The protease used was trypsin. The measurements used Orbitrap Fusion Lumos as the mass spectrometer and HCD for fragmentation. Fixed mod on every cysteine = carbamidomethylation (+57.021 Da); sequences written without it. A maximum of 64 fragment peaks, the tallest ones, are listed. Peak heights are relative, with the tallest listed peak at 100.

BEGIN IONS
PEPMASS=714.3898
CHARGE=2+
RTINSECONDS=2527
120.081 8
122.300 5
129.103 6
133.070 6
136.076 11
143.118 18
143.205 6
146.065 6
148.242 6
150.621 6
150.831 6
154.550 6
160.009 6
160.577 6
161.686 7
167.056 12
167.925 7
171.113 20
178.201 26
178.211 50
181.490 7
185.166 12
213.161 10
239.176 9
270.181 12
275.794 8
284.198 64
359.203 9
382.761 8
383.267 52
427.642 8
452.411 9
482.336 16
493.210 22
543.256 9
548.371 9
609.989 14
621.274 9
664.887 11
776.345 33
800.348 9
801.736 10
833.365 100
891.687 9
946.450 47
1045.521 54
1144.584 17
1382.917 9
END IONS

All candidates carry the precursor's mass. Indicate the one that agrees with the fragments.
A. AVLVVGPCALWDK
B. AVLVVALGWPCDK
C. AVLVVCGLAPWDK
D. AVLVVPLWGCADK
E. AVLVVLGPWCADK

E, peptide AVLVVLGPWCADK. Looking at matched b and y ions, we get 7 for A, 7 for B, 7 for C, 8 for D and 10 for E.

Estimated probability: 0.99
Assignments: y4+ at 493.210, y6+ at 776.345, y7+ at 833.365, y8+ at 946.450, y9+ at 1045.521, y10+ at 1144.584, b2+ at 171.113, b3+ at 284.198, b4+ at 383.267, b5+ at 482.336, y1-H2O+ at 129.103, a2+ at 143.118, internal VL-CO at 185.166, internal VL at 213.161, internal VLG at 270.181